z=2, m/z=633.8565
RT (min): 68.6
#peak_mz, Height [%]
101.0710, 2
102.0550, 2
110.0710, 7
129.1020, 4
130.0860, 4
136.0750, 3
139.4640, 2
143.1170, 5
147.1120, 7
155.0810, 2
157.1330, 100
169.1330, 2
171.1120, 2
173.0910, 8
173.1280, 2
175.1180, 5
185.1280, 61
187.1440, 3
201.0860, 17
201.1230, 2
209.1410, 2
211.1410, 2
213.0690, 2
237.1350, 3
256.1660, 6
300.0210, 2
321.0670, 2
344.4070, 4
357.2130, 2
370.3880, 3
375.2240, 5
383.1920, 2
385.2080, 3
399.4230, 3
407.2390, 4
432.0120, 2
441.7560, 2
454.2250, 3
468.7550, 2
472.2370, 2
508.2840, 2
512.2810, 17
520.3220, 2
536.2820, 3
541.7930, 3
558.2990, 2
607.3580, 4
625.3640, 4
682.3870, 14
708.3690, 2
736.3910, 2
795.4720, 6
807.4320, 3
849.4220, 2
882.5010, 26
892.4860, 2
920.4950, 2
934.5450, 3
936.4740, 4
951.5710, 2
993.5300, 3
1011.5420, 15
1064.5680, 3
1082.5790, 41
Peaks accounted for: 102.0550 (imm(E)), 110.0710 (imm(H)), 129.1020 (y1-H2O), 130.0860 (y1-NH3), 143.1170 (internal-IG-CO), 147.1120 (y1), 157.1330 (a2), 171.1120 (internal-IG), 173.0910 (internal-AE-CO), 173.1280 (internal-SI-CO), 185.1280 (b2), 201.0860 (internal-AE), 201.1230 (internal-SI), 209.1410 (internal-HV-CO), 237.1350 (internal-HV), 256.1660 (b3), 357.2130 (y3-H2O), 375.2240 (y3), 385.2080 (b4), 407.2390 (internal-GIHV), 441.7560 (y8²⁺), 454.2250 (b5-H2O), 472.2370 (b5), 512.2810 (y4), 541.7930 (y10²⁺), 607.3580 (y5-H2O), 625.3640 (y5), 682.3870 (y6), 795.4720 (y7), 882.5010 (y8), 892.4860 (b9), 993.5300 (y9-H2O), 1011.5420 (y9), 1064.5680 (y10-H2O), 1082.5790 (y10)
ID: AIAESIGIHVEK
Conf.: 0.99
PTMs: none
Formula: C56H95N15O18
Calculated mass: 1265.6980 Da
Mass error: +0.4 ppm
Matched intensity: 85%
Bonds covered: 9 of 11
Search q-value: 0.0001
Neutral mass: 1265.698 Da
Residues the ladder does not order: A1-I2, V10-E11

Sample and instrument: Experimental condition: material: cell-free expression reaction (PURE system); time: 16 h at 37 °C; extract: tryptic digest. Proteins were digested with trypsin. The spectra were recorded on Q Exactive.